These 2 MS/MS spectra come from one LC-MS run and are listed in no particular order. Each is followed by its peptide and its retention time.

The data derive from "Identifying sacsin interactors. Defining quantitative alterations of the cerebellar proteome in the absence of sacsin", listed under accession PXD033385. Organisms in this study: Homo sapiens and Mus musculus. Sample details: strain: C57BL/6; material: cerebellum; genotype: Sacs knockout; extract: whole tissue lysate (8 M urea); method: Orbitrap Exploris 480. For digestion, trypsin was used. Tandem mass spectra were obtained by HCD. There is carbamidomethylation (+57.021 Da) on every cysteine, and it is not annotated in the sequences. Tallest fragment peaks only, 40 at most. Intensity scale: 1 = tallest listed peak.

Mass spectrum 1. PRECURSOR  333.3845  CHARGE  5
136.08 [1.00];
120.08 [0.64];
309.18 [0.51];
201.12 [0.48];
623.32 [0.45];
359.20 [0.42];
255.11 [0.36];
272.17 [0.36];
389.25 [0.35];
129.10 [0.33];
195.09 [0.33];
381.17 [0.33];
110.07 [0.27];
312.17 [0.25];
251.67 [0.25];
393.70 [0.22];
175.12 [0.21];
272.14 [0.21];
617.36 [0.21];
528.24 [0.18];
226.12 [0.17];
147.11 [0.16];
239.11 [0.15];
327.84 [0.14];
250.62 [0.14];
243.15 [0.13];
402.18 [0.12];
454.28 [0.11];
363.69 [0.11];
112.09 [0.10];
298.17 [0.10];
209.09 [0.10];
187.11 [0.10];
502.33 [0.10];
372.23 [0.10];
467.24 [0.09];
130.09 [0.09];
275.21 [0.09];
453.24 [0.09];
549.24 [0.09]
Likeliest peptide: DRITHYFIDLNKK, near certain
Fragment assignments: {"110.07": "imm. H", "112.09": "imm. R-NH3", "120.08": "imm. F", "129.10": "y1-H2O", "130.09": "y1-NH3", "136.08": "imm. Y", "147.11": "y1", "239.11": "int. TH", "243.15": "int. NK", "251.67": "y4++", "255.11": "b2-NH3", "272.14": "b2", "275.21": "y2", "309.18": "y5++", "312.17": "b5++", "372.23": "y3-NH3", "389.25": "y3", "393.70": "b6++", "402.18": "int. THY", "467.24": "b7++", "502.33": "y4", "549.24": "int. THYF", "617.36": "y5", "623.32": "b5"}
Eluted at 38.8 min

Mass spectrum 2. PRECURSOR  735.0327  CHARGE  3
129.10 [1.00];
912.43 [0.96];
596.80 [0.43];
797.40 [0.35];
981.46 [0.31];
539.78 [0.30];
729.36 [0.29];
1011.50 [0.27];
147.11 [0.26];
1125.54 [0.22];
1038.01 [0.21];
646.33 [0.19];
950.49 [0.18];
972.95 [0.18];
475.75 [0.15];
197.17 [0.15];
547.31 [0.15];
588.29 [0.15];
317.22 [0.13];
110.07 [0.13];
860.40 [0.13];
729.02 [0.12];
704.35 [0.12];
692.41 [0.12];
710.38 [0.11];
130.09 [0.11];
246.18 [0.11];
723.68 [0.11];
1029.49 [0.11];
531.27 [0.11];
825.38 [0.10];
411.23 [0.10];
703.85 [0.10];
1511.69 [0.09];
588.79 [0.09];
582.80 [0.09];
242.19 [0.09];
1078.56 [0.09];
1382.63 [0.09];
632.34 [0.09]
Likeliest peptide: KLLEAHEEQNVDSYTEAVK, near certain
Fragment assignments: {"110.07": "imm. H", "129.10": "y1-H2O", "130.09": "y1-NH3", "147.11": "y1", "242.19": "b2", "246.18": "y2", "317.22": "y3", "411.23": "b7++", "475.75": "b8++", "531.27": "b9-NH3++", "539.78": "b9++", "547.31": "y5", "588.29": "b10-NH3++", "596.80": "b10++", "646.33": "b11++", "692.41": "b6", "703.85": "b12++", "704.35": "b12++ M+1", "710.38": "y6", "729.36": "p-NH3+++", "797.40": "y7", "860.40": "y15++", "912.43": "y8", "950.49": "b8", "972.95": "y17-NH3++", "981.46": "y17++", "1011.50": "y9", "1029.49": "y18-NH3++", "1038.01": "y18++", "1078.56": "b9", "1125.54": "y10", "1382.63": "y12", "1511.69": "y13"}
Eluted at 34.0 min